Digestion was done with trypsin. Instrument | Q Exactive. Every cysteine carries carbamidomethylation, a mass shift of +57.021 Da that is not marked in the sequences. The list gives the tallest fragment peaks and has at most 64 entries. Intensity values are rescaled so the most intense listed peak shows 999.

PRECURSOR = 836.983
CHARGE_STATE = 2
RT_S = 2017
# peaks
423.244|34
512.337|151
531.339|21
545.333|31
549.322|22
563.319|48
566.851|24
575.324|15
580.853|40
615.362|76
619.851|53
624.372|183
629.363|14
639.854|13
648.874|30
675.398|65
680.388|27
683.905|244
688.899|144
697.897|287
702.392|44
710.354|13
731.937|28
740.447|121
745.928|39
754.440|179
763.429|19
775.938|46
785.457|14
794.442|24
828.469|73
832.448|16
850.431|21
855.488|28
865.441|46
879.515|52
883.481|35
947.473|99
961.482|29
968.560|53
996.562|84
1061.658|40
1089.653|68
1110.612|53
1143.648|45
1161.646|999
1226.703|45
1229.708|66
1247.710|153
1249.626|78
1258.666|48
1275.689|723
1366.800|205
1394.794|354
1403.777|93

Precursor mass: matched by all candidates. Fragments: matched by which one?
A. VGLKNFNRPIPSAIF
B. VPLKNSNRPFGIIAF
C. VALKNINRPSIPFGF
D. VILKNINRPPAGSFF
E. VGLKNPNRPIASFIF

Option E, VGLKNPNRPIASFIF. Matches (b and y ions) = 7 for A, 1 for B, 1 for C, 1 for D and 14 for E.

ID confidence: secure, 99%
Ions assigned: {"794.442": "y(7)", "1161.646": "y(10)", "1275.689": "y(11)", "1403.777": "y(12)", "702.392": "y(12)^2+", "879.515": "b(8)", "1089.653": "b(10)", "545.333": "b(10)^2+", "580.853": "b(11)^2+", "1247.710": "b(12)", "624.372": "b(12)^2+", "1394.794": "b(13)", "697.897": "b(13)^2+", "754.440": "b(14)^2+", "1258.666": "y(11)-17", "1143.648": "b(11)-17", "1229.708": "b(12)-18", "615.362": "b(12)-18^2+", "688.899": "b(13)-18^2+", "745.928": "b(14)-17^2+", "1061.658": "a(10)", "1366.800": "a(13)", "828.469": "prec-17^2+", "629.363": "int(PIASFI)"}